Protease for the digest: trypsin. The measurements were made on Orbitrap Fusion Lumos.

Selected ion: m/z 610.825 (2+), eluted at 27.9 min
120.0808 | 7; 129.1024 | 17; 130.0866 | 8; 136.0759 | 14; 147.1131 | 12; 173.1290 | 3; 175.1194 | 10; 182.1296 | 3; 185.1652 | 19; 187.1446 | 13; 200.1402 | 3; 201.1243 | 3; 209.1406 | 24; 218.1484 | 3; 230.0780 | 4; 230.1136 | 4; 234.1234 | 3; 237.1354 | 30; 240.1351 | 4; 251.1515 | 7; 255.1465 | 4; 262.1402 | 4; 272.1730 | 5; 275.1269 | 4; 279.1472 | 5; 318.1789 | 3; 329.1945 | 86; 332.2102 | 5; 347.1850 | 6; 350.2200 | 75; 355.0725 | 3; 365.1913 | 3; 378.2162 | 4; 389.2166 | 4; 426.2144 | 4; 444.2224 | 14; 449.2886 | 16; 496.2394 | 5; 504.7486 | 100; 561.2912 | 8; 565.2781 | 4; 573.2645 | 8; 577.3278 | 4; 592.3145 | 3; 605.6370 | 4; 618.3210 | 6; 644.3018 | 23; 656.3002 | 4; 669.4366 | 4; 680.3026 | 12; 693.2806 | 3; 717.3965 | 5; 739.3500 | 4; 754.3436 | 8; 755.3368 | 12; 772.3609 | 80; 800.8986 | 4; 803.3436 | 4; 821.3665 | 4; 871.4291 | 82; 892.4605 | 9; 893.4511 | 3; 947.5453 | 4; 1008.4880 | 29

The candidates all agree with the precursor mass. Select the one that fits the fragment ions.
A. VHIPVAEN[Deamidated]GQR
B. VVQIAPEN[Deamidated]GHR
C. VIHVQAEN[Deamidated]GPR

The answer is C. The counts of b and y ions that match are 5 for A, 2 for B and 15 for C.

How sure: very strong, 99%
Annotated peaks: 175.1194 y1, 185.1652 a2, 209.1406 internal HV-CO, 237.1354 internal HV, 251.1515 internal IH, 255.1465 y2-NH3, 272.1730 y2, 329.1945 y3, 332.2102 b3-H2O, 350.2200 b3, 365.1913 internal HVQ, 389.2166 b7^2, 426.2144 y4-H2O, 444.2224 y4, 449.2886 b4, 496.2394 y9-NH3^2, 504.7486 y9^2, 561.2912 y10^2, 573.2645 y5, 644.3018 y6, 754.3436 y7-H2O, 755.3368 y7-NH3, 772.3609 y7, 871.4291 y8, 892.4605 b8, 1008.4880 y9